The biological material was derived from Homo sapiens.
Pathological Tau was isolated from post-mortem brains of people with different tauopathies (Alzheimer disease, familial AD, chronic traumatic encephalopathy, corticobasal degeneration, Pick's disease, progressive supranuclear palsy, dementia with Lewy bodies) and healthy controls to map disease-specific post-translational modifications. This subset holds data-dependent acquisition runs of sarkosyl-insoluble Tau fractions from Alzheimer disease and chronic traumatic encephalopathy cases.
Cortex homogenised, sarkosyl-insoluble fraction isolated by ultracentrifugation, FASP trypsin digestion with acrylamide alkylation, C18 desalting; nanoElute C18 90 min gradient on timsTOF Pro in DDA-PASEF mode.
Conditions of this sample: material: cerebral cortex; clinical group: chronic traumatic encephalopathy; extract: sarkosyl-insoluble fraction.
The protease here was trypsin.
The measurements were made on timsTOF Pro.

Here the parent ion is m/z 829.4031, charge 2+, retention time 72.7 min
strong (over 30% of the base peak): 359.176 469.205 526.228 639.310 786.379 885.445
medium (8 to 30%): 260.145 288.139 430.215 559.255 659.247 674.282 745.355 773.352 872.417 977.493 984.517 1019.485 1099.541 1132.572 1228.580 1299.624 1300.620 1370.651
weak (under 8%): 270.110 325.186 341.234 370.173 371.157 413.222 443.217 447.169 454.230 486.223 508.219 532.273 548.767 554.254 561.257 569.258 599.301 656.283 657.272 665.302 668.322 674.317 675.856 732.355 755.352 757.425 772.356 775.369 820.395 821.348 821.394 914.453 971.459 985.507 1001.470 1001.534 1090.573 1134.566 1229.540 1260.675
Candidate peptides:
* C[Propionamide]LAAEDVVFIGPDTH 0.99
Mods: propionamide on C1; Molecular formula: C73H112N18O24S; Calculated monoisotopic mass: 1656.7818 Da; Cleavages seen: 10 of 14; Protein: Propionyl-CoA carboxylase alpha chain, mitochondrial (PCCA, P05165); Protein's organism: Homo sapiens; Neutral mass: 1656.792 Da
Fragment matches:
* 526.228 = y5+
* 786.379 = y7+
* 359.176 = b3+
* 639.310 = y6+
* 885.445 = y8+
* 469.205 = y4+
* 260.145 = a2+
* 773.352 = b7+
* 1099.541 = y10+
* 288.139 = b2+
* 984.517 = y9+
* 1370.651 = y13+
* 872.417 = b8+
* 1228.580 = y11+
* 674.282 = b6+
* 430.215 = b4+
* 1299.624 = y12+
* 1019.485 = b9+
* 559.255 = b5+
* 1132.572 = b10+
* 745.355 = a7+
* 1001.470 = b9-H2O+
* 508.219 = y5-H2O+
* 820.395 = parent-H2O++
* 443.217 = EDVV internal
* 371.157 = GPDT internal
* 270.110 = GPD internal